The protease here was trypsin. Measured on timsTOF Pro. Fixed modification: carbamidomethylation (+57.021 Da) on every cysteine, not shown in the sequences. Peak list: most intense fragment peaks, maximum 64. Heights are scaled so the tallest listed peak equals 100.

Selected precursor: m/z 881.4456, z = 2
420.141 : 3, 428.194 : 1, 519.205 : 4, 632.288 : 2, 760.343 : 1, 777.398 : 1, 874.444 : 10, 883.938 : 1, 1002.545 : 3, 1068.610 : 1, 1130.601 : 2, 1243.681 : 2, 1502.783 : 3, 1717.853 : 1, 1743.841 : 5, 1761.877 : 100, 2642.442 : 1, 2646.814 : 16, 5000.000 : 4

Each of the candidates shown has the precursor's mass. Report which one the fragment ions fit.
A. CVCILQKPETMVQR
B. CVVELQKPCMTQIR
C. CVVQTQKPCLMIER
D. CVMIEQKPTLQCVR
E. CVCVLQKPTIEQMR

E

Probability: 99%
Fragment ions: 420.14 = b3, 519.21 = b4, 632.29 = b5, 760.34 = b6, 777.40 = y6, 874.44 = y7, 1002.55 = y8, 1130.60 = y9, 1243.68 = y10, 1502.78 = y12, 1761.88 = precursor